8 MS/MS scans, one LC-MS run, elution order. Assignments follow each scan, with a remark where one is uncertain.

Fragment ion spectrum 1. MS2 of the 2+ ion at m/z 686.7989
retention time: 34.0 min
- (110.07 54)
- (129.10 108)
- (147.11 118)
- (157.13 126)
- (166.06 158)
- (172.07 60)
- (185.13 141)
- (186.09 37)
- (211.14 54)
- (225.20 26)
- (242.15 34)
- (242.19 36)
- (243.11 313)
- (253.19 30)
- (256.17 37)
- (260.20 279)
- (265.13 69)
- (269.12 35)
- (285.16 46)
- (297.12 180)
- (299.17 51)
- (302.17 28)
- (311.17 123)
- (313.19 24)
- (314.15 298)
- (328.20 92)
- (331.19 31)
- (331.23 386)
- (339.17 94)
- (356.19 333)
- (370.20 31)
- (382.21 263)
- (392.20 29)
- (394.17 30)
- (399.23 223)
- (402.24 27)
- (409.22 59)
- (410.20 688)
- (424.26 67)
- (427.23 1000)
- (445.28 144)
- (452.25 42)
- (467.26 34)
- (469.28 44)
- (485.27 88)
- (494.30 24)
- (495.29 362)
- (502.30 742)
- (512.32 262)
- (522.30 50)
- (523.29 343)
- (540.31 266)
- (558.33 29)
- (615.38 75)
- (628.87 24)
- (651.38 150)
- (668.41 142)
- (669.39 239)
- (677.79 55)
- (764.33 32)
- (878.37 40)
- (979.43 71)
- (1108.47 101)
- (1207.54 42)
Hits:
1. (+27.99)-HVETNSC(+57.02)DVQR, uncertain
Neutral mass: 1371.583 Da
Annotated peaks:
- (110.07 54) H immonium
- (129.10 108) none
- (147.11 118) none
- (157.13 126) none
- (166.06 158) b1+
- (172.07 60) none
- (185.13 141) none
- (186.09 37) none
- (211.14 54) none
- (225.20 26) none
- (242.15 34) none
- (242.19 36) none
- (243.11 313) none
- (253.19 30) none
- (256.17 37) none
- (260.20 279) none
- (265.13 69) b2+
- (269.12 35) none
- (285.16 46) none
- (297.12 180) none
- (299.17 51) none
- (302.17 28) none
- (311.17 123) none
- (313.19 24) none
- (314.15 298) none
- (328.20 92) none
- (331.19 31) none
- (331.23 386) none
- (339.17 94) none
- (356.19 333) none
- (370.20 31) none
- (382.21 263) none
- (392.20 29) none
- (394.17 30) b3+
- (399.23 223) none
- (402.24 27) y3+
- (409.22 59) none
- (410.20 688) none
- (424.26 67) none
- (427.23 1000) none
- (445.28 144) none
- (452.25 42) none
- (467.26 34) none
- (469.28 44) none
- (485.27 88) none
- (494.30 24) none
- (495.29 362) none
- (502.30 742) none
- (512.32 262) none
- (522.30 50) none
- (523.29 343) none
- (540.31 266) none
- (558.33 29) none
- (615.38 75) none
- (628.87 24) none
- (651.38 150) none
- (668.41 142) none
- (669.39 239) none
- (677.79 55) prec-H2O++
- (764.33 32) y6+
- (878.37 40) y7+
- (979.43 71) y8+
- (1108.47 101) y9+
- (1207.54 42) y10+

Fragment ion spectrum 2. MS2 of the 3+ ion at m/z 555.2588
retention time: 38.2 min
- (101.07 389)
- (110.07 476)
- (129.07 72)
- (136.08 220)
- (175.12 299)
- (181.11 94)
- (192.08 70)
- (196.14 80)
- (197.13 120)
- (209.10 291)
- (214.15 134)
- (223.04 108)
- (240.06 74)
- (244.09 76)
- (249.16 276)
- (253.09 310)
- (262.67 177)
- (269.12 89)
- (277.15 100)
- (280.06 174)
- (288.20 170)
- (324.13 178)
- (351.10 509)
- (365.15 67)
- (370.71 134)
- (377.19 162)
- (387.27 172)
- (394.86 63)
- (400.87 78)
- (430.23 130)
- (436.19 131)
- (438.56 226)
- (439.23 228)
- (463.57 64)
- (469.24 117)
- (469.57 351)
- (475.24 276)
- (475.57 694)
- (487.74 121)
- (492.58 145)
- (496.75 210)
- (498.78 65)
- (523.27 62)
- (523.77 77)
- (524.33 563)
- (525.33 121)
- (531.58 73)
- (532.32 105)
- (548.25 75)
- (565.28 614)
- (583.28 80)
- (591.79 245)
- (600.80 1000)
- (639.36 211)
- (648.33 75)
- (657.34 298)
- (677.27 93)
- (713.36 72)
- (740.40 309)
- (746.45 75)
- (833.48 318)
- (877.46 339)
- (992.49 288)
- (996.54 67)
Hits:
1. AC(+47.98)QIAHDHTDHVIR, probable
Protein: Cytochrome P450 4B1 (Cyp4b1, Q64462) | Neutral mass: 1662.755 Da
Annotated peaks:
- (101.07 389) Q immonium
- (110.07 476) H immonium
- (129.07 72) none
- (136.08 220) none
- (175.12 299) y1+
- (181.11 94) internal-AH-CO
- (192.08 70) none
- (196.14 80) none
- (197.13 120) none
- (209.10 291) internal-AH
- (214.15 134) none
- (223.04 108) b2+
- (240.06 74) none
- (244.09 76) none
- (249.16 276) none
- (253.09 310) internal-HD
- (262.67 177) y4++
- (269.12 89) none
- (277.15 100) none
- (280.06 174) internal-C(+47.98)Q
- (288.20 170) y2+
- (324.13 178) internal-AHD
- (351.10 509) b3+
- (365.15 67) none
- (370.71 134) y6++
- (377.19 162) none
- (387.27 172) y3+
- (394.86 63) none
- (400.87 78) none
- (430.23 130) y7-H2O++
- (436.19 131) none
- (438.56 226) y11+++
- (439.23 228) y7++
- (463.57 64) none
- (469.24 117) none
- (469.57 351) none
- (475.24 276) none
- (475.57 694) none
- (487.74 121) y8-H2O++
- (492.58 145) none
- (496.75 210) y8++
- (498.78 65) none
- (523.27 62) none
- (523.77 77) none
- (524.33 563) y4+
- (525.33 121) none
- (531.58 73) y13+++
- (532.32 105) none
- (548.25 75) none
- (565.28 614) y9++
- (583.28 80) none
- (591.79 245) y10-H2O++
- (600.80 1000) y10++
- (639.36 211) y5+
- (648.33 75) y11-H2O++
- (657.34 298) y11++
- (677.27 93) none
- (713.36 72) none
- (740.40 309) y6+
- (746.45 75) none
- (833.48 318) none
- (877.46 339) y7+
- (992.49 288) y8+
- (996.54 67) none

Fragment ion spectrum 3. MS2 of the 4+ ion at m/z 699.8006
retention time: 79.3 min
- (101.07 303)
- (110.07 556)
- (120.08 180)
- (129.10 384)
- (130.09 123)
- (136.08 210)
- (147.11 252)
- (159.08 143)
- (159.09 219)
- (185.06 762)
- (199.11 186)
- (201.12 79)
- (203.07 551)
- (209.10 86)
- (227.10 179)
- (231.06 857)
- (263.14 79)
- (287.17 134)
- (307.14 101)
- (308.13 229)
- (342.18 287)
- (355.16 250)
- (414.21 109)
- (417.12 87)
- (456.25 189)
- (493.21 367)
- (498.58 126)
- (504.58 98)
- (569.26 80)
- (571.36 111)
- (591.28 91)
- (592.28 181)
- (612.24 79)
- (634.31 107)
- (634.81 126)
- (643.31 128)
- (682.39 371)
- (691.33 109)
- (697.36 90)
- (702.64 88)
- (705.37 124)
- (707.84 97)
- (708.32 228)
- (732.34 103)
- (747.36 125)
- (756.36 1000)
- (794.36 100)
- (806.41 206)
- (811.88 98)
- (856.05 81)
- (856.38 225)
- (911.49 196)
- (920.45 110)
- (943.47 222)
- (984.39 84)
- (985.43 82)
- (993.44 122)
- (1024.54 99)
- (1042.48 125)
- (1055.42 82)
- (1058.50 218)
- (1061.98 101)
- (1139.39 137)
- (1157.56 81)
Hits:
1. DDADWAHGDSSQPEQVDHTLVGQ(+0.98)C(+57.02)K, secure
Protein: Meprin A subunit alpha (Mep1a, P28825) | Neutral mass: 2795.173 Da
Annotated peaks:
- (101.07 303) Q immonium
- (110.07 556) H immonium
- (120.08 180) none
- (129.10 384) y1-H2O+
- (130.09 123) y1-NH3+
- (136.08 210) none
- (147.11 252) y1+
- (159.08 143) none
- (159.09 219) W immonium
- (185.06 762) none
- (199.11 186) internal-PE-CO
- (201.12 79) none
- (203.07 551) a2+
- (209.10 86) internal-AH
- (227.10 179) internal-PE
- (231.06 857) b2+
- (263.14 79) none
- (287.17 134) none
- (307.14 101) y2+
- (308.13 229) none
- (342.18 287) none
- (355.16 250) internal-QPE
- (414.21 109) none
- (417.12 87) b4+
- (456.25 189) none
- (493.21 367) y4+
- (498.58 126) none
- (504.58 98) y13+++
- (569.26 80) internal-PEQVD
- (571.36 111) none
- (591.28 91) none
- (592.28 181) y5+
- (612.24 79) none
- (634.31 107) y11-H2O++
- (634.81 126) y11-NH3++
- (643.31 128) y11++
- (682.39 371) none
- (691.33 109) none
- (697.36 90) none
- (702.64 88) none
- (705.37 124) y6+
- (707.84 97) y12++
- (708.32 228) y19+++
- (732.34 103) none
- (747.36 125) y13-H2O++
- (756.36 1000) y13++
- (794.36 100) none
- (806.41 206) y7+
- (811.88 98) y14-NH3++
- (856.05 81) y23+++
- (856.38 225) y23+++ iso1
- (911.49 196) none
- (920.45 110) none
- (943.47 222) y8+
- (984.39 84) none
- (985.43 82) none
- (993.44 122) y18++
- (1024.54 99) none
- (1042.48 125) none
- (1055.42 82) none
- (1058.50 218) y9+
- (1061.98 101) y19++
- (1139.39 137) b11-H2O+
- (1157.56 81) y10+

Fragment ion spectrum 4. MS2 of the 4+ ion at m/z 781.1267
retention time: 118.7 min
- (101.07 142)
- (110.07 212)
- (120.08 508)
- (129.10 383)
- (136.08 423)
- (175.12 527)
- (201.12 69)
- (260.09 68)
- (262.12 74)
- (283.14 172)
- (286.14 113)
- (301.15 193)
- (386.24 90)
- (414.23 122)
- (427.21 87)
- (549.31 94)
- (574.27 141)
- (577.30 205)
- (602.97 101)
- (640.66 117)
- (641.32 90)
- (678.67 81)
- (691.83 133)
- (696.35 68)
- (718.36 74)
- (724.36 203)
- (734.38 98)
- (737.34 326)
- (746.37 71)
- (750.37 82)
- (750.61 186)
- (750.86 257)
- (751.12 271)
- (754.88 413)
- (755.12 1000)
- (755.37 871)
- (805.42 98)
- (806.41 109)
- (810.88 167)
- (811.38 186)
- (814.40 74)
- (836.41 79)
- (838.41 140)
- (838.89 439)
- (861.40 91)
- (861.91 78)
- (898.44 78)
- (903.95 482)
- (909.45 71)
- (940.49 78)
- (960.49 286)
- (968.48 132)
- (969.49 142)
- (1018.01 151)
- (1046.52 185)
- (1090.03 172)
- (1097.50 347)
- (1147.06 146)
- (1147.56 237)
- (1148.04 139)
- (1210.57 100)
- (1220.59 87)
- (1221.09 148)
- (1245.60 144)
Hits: unidentified
Neutral mass: 3120.478 Da

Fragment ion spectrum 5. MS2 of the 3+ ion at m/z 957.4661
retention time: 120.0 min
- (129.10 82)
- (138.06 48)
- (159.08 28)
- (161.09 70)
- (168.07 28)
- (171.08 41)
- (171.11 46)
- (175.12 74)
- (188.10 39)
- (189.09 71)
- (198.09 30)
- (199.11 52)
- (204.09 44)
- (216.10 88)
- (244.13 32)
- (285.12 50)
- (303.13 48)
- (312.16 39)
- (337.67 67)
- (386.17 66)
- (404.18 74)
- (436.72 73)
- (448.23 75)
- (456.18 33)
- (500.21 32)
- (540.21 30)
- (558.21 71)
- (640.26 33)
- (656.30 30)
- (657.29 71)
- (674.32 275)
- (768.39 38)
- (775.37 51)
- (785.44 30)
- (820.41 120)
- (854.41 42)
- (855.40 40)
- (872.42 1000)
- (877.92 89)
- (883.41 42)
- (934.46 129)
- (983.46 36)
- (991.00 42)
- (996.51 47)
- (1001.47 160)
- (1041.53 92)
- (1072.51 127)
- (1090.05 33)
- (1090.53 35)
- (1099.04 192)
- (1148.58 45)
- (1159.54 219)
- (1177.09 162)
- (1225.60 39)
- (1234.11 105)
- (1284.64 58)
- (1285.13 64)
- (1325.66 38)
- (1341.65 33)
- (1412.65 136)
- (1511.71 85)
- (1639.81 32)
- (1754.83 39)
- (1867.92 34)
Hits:
1. TSNTNGVDTILDKVD(-18.01)GVSAEPTPESWR, probable
Protein: Long-chain fatty acid transport protein 2 (Slc27a2, O35488) | Neutral mass: 2869.376 Da
Annotated peaks:
- (129.10 82) none
- (138.06 48) none
- (159.08 28) internal-SA
- (161.09 70) a2+
- (168.07 28) none
- (171.08 41) b2-H2O+
- (171.11 46) internal-PT-CO
- (175.12 74) y1+
- (188.10 39) internal-NT-CO
- (189.09 71) b2+
- (198.09 30) internal-NT-H2O
- (199.11 52) internal-PT
- (204.09 44) none
- (216.10 88) internal-NT
- (244.13 32) internal-DK
- (285.12 50) b3-H2O+
- (303.13 48) b3+
- (312.16 39) none
- (337.67 67) y5++
- (386.17 66) b4-H2O+
- (404.18 74) b4+
- (436.72 73) y7++
- (448.23 75) y3+
- (456.18 33) none
- (500.21 32) b5-H2O+
- (540.21 30) none
- (558.21 71) b6-NH3+
- (640.26 33) none
- (656.30 30) b7-H2O+
- (657.29 71) b7-NH3+
- (674.32 275) y5+
- (768.39 38) none
- (775.37 51) y6+
- (785.44 30) none
- (820.41 120) y15++
- (854.41 42) y7-H2O+
- (855.40 40) y7-NH3+
- (872.42 1000) y7+
- (877.92 89) y16++
- (883.41 42) none
- (934.46 129) y17++
- (983.46 36) y8-H2O+
- (991.00 42) y18++
- (996.51 47) none
- (1001.47 160) y8+
- (1041.53 92) y19++
- (1072.51 127) y9+
- (1090.05 33) none
- (1090.53 35) b22-NH3++
- (1099.04 192) none
- (1148.58 45) y21++
- (1159.54 219) y10+
- (1177.09 162) y22++
- (1225.60 39) y23-NH3++
- (1234.11 105) y23++
- (1284.64 58) y24++
- (1285.13 64) none
- (1325.66 38) none
- (1341.65 33) y25++
- (1412.65 136) y13+
- (1511.71 85) y14+
- (1639.81 32) y15+
- (1754.83 39) y16+
- (1867.92 34) y17+

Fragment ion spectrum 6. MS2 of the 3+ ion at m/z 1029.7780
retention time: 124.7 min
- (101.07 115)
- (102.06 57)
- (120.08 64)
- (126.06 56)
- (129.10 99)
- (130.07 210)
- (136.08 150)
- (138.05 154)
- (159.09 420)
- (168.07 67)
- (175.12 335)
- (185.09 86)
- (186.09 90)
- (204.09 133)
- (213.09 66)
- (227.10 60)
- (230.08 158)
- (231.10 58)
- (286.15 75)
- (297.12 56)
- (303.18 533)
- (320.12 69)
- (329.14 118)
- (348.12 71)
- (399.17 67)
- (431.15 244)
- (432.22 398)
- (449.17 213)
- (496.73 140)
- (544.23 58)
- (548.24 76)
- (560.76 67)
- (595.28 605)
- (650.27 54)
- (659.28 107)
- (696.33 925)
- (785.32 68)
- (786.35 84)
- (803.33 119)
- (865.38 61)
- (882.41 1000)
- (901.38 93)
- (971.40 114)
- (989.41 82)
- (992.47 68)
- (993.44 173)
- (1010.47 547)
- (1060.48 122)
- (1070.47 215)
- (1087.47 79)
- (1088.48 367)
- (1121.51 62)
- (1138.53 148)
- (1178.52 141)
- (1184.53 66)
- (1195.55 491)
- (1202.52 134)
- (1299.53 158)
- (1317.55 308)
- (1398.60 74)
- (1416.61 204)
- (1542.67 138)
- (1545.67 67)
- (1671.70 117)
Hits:
1. ETWDDRWVNDVED(-18.01)SYGQQWTYEQR, uncertain
2. ETWDDRWVNDVEDS(-18.01)YGQQWTYEQR, outside chance
Protein: Sodium/potassium-transporting ATPase subunit alpha-1 (Atp1a1, Q8VDN2) | Neutral mass: 3086.312 Da
Annotated peaks for the leading candidate:
- (101.07 115) Q immonium
- (102.06 57) a1+
- (120.08 64) none
- (126.06 56) none
- (129.10 99) none
- (130.07 210) none
- (136.08 150) Y immonium
- (138.05 154) none
- (159.09 420) W immonium
- (168.07 67) none
- (175.12 335) y1+
- (185.09 86) none
- (186.09 90) internal-GQ
- (204.09 133) none
- (213.09 66) b2-H2O+
- (227.10 60) none
- (230.08 158) internal-ND
- (231.10 58) b2+
- (286.15 75) y2-NH3+
- (297.12 56) none
- (303.18 533) y2+
- (320.12 69) none
- (329.14 118) internal-VND
- (348.12 71) internal-D(-18.01)SY
- (399.17 67) b3-H2O+
- (431.15 244) none
- (432.22 398) y3+
- (449.17 213) none
- (496.73 140) y7-H2O++
- (544.23 58) none
- (548.24 76) none
- (560.76 67) y8-H2O++
- (595.28 605) y4+
- (650.27 54) b10-H2O++
- (659.28 107) b10++
- (696.33 925) y5+
- (785.32 68) b6-H2O+
- (786.35 84) none
- (803.33 119) b6+
- (865.38 61) y6-NH3+
- (882.41 1000) y6+
- (901.38 93) none
- (971.40 114) b7-H2O+
- (989.41 82) b7+
- (992.47 68) y7-H2O+
- (993.44 173) y7-NH3+
- (1010.47 547) y7+
- (1060.48 122) a8+
- (1070.47 215) b8-H2O+
- (1087.47 79) none
- (1088.48 367) b8+
- (1121.51 62) y8-NH3+
- (1138.53 148) y8+
- (1178.52 141) y9-NH3+
- (1184.53 66) none
- (1195.55 491) y9+
- (1202.52 134) b9+
- (1299.53 158) b10-H2O+
- (1317.55 308) b10+
- (1398.60 74) b11-H2O+
- (1416.61 204) b11+
- (1542.67 138) y12+
- (1545.67 67) b12+
- (1671.70 117) y13+

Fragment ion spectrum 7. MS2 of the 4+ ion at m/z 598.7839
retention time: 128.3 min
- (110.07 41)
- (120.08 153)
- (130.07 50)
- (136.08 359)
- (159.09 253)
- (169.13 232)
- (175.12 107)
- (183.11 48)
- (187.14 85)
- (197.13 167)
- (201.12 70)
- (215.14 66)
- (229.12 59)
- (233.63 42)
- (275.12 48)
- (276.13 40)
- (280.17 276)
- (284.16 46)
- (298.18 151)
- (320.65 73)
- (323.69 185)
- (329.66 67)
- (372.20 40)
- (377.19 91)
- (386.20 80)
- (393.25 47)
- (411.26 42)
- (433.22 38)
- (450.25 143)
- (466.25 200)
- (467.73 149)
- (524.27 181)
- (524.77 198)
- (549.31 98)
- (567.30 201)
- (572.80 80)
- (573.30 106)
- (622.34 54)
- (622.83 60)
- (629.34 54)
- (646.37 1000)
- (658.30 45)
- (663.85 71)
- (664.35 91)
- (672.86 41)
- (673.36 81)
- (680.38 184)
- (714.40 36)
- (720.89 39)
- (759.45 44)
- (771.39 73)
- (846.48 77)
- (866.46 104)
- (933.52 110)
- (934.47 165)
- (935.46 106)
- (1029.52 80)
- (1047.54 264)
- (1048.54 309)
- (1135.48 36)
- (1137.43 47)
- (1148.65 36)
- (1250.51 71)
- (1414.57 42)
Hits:
1. IDSFQYHN(-17.03)DFIYWLTPHGR, outside chance
2. IDSFQ(-17.03)YHNDFIYWLTPHGR, outside chance
Neutral mass: 2391.106 Da
Annotated peaks for the leading candidate:
- (110.07 41) H immonium
- (120.08 153) F immonium
- (130.07 50) none
- (136.08 359) Y immonium
- (159.09 253) W immonium
- (169.13 232) none
- (175.12 107) y1+
- (183.11 48) none
- (187.14 85) none
- (197.13 167) none
- (201.12 70) a2+
- (215.14 66) none
- (229.12 59) b2+
- (233.63 42) y4++
- (275.12 48) none
- (276.13 40) none
- (280.17 276) none
- (284.16 46) none
- (298.18 151) none
- (320.65 73) none
- (323.69 185) none
- (329.66 67) none
- (372.20 40) none
- (377.19 91) none
- (386.20 80) none
- (393.25 47) none
- (411.26 42) none
- (433.22 38) none
- (450.25 143) none
- (466.25 200) y4+
- (467.73 149) none
- (524.27 181) none
- (524.77 198) none
- (549.31 98) none
- (567.30 201) y5+
- (572.80 80) none
- (573.30 106) none
- (622.34 54) none
- (622.83 60) none
- (629.34 54) none
- (646.37 1000) none
- (658.30 45) none
- (663.85 71) none
- (664.35 91) none
- (672.86 41) none
- (673.36 81) none
- (680.38 184) y6+
- (714.40 36) none
- (720.89 39) none
- (759.45 44) none
- (771.39 73) none
- (846.48 77) none
- (866.46 104) y7+
- (933.52 110) none
- (934.47 165) none
- (935.46 106) none
- (1029.52 80) y8+
- (1047.54 264) none
- (1048.54 309) none
- (1135.48 36) none
- (1137.43 47) none
- (1148.65 36) none
- (1250.51 71) b10+
- (1414.57 42) none

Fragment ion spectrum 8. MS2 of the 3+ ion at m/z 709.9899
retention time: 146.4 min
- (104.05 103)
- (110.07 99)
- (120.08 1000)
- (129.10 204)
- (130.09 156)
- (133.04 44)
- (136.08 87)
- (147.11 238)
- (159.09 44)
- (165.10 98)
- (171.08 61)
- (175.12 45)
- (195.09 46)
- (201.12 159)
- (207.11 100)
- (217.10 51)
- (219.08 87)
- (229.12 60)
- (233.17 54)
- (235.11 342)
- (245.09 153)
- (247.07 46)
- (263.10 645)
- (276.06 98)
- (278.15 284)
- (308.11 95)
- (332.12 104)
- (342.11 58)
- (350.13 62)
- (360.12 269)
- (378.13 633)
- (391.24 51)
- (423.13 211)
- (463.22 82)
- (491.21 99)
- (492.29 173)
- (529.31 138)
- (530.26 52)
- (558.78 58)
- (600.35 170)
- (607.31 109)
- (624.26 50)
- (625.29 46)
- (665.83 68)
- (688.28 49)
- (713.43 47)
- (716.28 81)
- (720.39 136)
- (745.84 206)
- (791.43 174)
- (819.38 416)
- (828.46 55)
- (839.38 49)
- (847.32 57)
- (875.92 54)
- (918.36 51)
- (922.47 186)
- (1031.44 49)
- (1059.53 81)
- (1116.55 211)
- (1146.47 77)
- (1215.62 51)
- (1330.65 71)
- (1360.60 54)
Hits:
1. (+27.99)-SFDIFC(+57.02)DVGHMALDTLMK, probable
Protein: Cytochrome P450 4B1 (Cyp4b1, Q64462) | Neutral mass: 2126.948 Da
Annotated peaks:
- (104.05 103) M immonium
- (110.07 99) H immonium
- (120.08 1000) F immonium
- (129.10 204) y1-H2O+
- (130.09 156) y1-NH3+
- (133.04 44) C(cam) immonium
- (136.08 87) none
- (147.11 238) y1+
- (159.09 44) none
- (165.10 98) none
- (171.08 61) none
- (175.12 45) none
- (195.09 46) internal-GH
- (201.12 159) internal-DI-CO
- (207.11 100) none
- (217.10 51) none
- (219.08 87) none
- (229.12 60) internal-DI
- (233.17 54) none
- (235.11 342) a2+
- (245.09 153) b2-H2O+
- (247.07 46) none
- (263.10 645) b2+
- (276.06 98) internal-C(+57.02)D
- (278.15 284) y2+
- (308.11 95) internal-FC(+57.02)
- (332.12 104) none
- (342.11 58) none
- (350.13 62) a3+
- (360.12 269) b3-H2O+
- (378.13 633) b3+
- (391.24 51) y3+
- (423.13 211) internal-FC(+57.02)D
- (463.22 82) a4+
- (491.21 99) b4+
- (492.29 173) y4+
- (529.31 138) none
- (530.26 52) y9++
- (558.78 58) y10++
- (600.35 170) none
- (607.31 109) y5+
- (624.26 50) none
- (625.29 46) none
- (665.83 68) y12++
- (688.28 49) none
- (713.43 47) none
- (716.28 81) none
- (720.39 136) y6+
- (745.84 206) y13++
- (791.43 174) y7+
- (819.38 416) y14++
- (828.46 55) none
- (839.38 49) none
- (847.32 57) none
- (875.92 54) y15++
- (918.36 51) none
- (922.47 186) y8+
- (1031.44 49) none
- (1059.53 81) y9+
- (1116.55 211) y10+
- (1146.47 77) none
- (1215.62 51) y11+
- (1330.65 71) y12+
- (1360.60 54) none

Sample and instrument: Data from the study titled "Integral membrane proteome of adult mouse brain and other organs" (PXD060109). Derived from Mus musculus. Sample conditions: genotype: wild type; material: kidney; extract: integral membrane fraction (carbonate-extracted); time: adult. The sample was digested using trypsin.